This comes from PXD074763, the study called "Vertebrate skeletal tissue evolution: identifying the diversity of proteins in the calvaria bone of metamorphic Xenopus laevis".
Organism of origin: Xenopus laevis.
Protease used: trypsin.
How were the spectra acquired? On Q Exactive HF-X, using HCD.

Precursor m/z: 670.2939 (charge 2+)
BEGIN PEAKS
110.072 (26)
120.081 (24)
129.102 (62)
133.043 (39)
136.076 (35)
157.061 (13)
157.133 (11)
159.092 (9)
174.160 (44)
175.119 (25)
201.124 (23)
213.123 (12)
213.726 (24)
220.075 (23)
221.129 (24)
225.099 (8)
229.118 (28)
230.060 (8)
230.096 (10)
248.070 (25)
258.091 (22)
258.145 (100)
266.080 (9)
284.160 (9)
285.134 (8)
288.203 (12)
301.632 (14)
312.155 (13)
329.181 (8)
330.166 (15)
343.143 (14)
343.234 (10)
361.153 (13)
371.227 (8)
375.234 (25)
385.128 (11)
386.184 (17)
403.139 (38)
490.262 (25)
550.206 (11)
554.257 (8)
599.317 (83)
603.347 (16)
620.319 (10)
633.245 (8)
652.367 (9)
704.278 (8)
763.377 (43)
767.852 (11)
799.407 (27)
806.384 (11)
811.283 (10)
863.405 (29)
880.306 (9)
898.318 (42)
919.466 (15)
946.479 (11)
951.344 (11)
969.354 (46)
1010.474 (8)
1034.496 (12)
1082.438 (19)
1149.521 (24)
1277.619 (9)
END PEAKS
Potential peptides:
  SGLLASC[+57.0215]TFHSC[+57.0215], probability 99%
Molecular formula: C55H86N16O19S2; Precursor mass error: +2.7 ppm; Intensity explained: 35%; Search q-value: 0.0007; Organism: Xenopus laevis; Precursor neutral mass: 1338.573 Da; Stretches of unproven order: S1-L3, C7-T8, S11-C12
Peaks accounted for:
mz,ion
110.072,imm(H)
120.081,imm(F)
133.043,imm(C(cam))
248.070,y2-H2O
258.145,b3
266.080,y2
343.234,a4
371.227,b4
385.128,y3-H2O
386.184,int. TFH
403.139,y3
550.206,y4
633.245,y5-H2O
811.283,y6
880.306,y7-H2O
898.318,y7
951.344,y8-H2O
969.354,y8
1082.438,y9